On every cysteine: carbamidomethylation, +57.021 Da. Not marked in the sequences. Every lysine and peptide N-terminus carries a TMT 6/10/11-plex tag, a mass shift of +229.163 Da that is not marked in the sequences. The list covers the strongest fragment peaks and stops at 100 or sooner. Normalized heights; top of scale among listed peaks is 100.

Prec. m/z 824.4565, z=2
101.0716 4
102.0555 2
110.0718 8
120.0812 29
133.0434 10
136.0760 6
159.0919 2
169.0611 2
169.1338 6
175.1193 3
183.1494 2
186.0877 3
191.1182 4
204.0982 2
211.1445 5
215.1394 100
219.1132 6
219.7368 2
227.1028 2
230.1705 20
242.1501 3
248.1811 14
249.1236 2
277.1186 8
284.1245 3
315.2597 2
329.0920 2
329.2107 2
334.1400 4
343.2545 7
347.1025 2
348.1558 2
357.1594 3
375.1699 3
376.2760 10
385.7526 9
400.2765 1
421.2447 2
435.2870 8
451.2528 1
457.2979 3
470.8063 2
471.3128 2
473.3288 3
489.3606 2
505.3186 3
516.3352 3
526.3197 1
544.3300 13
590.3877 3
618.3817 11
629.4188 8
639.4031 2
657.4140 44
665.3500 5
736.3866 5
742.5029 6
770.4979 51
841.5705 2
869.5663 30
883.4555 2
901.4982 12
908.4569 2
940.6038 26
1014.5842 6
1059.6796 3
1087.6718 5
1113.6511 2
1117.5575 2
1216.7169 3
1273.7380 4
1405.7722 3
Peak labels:
m/z 215.1394: y2
m/z 375.1699: y3
m/z 343.2545: b1
m/z 400.2765: b2
m/z 457.2979: b3
m/z 544.3300: b4
m/z 657.4140: b5
m/z 770.4979: b6
m/z 869.5663: b7
m/z 940.6038: b8
m/z 1087.6718: b9
m/z 1216.7169: b10
m/z 1273.7380: b11
m/z 357.1594: y3-H2O
m/z 526.3197: b4-H2O
m/z 639.4031: b5-H2O
m/z 315.2597: a1
m/z 516.3352: a4
m/z 629.4188: a5
m/z 742.5029: a6
m/z 841.5705: a7
m/z 1059.6796: a9
m/z 191.1182: internal-AF-CO
m/z 219.1132: internal-AF
m/z 249.1236: internal-FE-CO
m/z 277.1186: internal-FE
m/z 329.0920: internal-EGC-H2O
m/z 334.1400: internal-FEG
m/z 347.1025: internal-EGC
m/z 348.1558: internal-AFE
m/z 102.0555: immonium E
m/z 120.0812: immonium F
m/z 133.0434: immonium C(cam)
m/z 230.1705: cleaved tag
Leading candidate: LGGSLIVAFEGCPV, 99%
Monoisotopic mass: 1646.8905 Da
Explained intensity: 71%
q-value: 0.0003
From protein: Destrin (DSTN, P60981)
Residues: 152-165
Species: Homo sapiens
Measured neutral mass: 1646.898 Da

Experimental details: Sample species: Homo sapiens. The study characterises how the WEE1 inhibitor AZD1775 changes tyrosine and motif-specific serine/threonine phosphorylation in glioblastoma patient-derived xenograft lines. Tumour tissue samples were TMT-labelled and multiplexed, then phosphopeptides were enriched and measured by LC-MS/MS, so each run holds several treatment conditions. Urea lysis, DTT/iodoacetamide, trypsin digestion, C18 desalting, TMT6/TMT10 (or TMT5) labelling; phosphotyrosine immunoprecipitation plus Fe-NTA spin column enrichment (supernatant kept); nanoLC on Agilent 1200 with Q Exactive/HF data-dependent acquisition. Proteolytic enzyme: trypsin. Fragmented using HCD.